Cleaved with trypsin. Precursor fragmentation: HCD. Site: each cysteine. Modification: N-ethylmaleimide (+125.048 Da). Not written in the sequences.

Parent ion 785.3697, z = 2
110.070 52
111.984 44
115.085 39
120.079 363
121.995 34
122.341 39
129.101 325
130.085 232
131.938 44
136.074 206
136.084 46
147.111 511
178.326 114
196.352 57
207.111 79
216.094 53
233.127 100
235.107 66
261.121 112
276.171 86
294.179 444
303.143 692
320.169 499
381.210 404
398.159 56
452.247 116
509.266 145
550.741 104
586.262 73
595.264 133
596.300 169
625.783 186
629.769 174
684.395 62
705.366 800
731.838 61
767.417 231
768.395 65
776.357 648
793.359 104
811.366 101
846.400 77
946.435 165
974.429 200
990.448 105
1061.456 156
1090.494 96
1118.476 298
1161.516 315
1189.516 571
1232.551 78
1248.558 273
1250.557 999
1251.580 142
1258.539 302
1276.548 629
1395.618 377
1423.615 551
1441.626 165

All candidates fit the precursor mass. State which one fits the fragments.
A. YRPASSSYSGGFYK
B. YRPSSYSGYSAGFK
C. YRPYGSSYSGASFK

Candidate C, YRPYGSSYSGASFK. How many b and y ions match? 5 for A, 9 for B and 19 for C.

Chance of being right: 0.99
Peak labels:
  147.111 y1
  294.179 y2
  381.210 y3
  452.247 y4
  509.266 y5
  596.300 y6
  846.400 y8
  990.448 y10
  1250.557 y12
  625.783 y12(2+)
  320.169 b2
  811.366 b7
  974.429 b8
  1061.456 b9
  1118.476 b10
  1189.516 b11
  595.264 b11(2+)
  1276.548 b12
  1423.615 b13
  129.101 y1-H2O
  130.085 y1-NH3
  276.171 y2-H2O
  1232.551 y12-H2O
  303.143 b2-NH3
  793.359 b7-H2O
  550.741 b10-H2O(2+)
  586.262 b11-H2O(2+)
  1258.539 b12-H2O
  629.769 b12-H2O(2+)
  946.435 a8
  1161.516 a11
  1248.558 a12
  1395.618 a13
  776.357 prec-H2O(2+)
  207.111 SF-CO internal
  216.094 SGA internal
  233.127 PY-CO internal
  235.107 SF internal
  261.121 PY internal
  120.079 immonium F
  136.074 immonium Y